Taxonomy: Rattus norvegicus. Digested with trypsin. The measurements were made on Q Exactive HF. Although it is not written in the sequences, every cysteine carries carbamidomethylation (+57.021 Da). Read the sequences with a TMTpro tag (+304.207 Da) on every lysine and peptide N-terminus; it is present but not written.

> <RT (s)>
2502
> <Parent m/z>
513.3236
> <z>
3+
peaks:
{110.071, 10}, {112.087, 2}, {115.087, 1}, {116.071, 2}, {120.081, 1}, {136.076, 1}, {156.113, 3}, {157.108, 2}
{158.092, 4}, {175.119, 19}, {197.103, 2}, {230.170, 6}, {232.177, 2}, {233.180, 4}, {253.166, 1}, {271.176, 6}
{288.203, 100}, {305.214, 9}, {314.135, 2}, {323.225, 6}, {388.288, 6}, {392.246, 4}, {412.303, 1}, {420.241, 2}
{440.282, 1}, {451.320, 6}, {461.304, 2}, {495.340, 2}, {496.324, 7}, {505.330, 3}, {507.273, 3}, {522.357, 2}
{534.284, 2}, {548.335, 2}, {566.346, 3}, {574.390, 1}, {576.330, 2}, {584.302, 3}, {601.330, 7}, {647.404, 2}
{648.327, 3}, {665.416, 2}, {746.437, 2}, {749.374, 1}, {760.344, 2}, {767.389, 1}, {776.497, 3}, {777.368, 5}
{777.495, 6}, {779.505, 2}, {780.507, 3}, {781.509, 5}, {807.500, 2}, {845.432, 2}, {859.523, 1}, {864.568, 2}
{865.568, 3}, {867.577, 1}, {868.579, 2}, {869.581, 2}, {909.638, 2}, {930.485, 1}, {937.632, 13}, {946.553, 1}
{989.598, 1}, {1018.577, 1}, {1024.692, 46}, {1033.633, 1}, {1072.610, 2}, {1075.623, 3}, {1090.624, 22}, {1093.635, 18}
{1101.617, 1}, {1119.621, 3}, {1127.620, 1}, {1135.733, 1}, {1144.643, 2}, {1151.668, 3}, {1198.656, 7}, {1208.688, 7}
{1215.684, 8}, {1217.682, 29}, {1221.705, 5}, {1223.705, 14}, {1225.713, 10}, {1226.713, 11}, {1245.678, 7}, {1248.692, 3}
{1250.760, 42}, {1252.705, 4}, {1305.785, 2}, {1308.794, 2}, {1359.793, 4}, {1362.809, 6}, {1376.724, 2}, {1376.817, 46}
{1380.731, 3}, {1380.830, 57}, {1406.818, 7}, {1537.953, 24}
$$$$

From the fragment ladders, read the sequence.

For precursor m/z 513.3236 and charge 3+: neutral mass 1536.949 Da.

y ions, from the C-terminus, starting at water plus a proton (19.018):
y1 175.119: +156.101 = R
y2 288.203: +113.084 = L/I
y? 601.330: +313.127 = a gap (residues unknown)
y? 1033.633: +432.303 = K(+304.21)
MH+ minus the last y ion: 504.32 = a gap that could be L/I + S, or T + V, after taking off the terminal +304.21

The b series is read from the N-terminus and starts from a proton (1.007):
b1 392.246: +391.239 = S with the terminal +304.21
b2 505.330: +113.084 = L/I
b3 937.632: +432.302 = K(+304.21)
b5 1135.733: +198.101 = a gap that could be P + T
b6 1250.760: +115.027 = D
Delta mass, final b ion to full peptide (MH+ minus water): 269.19 = a gap that could be L/I + R

What the steps support is SLK[198.101]DLR; they leave the rest open. Mass does not tell L from I, so L stands for either.

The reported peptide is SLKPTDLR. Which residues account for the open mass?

PT weighs 198.100, for the gap of 198.101.
Peptide mass: 1536.948 Da (calculated).

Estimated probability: 99%
Peak identities: 175.119 y(1) | 288.203 y(2) | 601.330 y(5) | 1033.633 y(6) | 392.246 b(1) | 505.330 b(2) | 937.632 b(3) | 1135.733 b(5) | 1250.760 b(6) | 157.108 y(1)-H2O | 158.092 y(1)-NH3 | 271.176 y(2)-NH3 | 584.302 y(5)-NH3 | 909.638 a(3) | 1537.953 p | 314.135 PTD internal | 746.437 KPTD internal | 112.087 immonium R-NH3 | 305.214 tag ion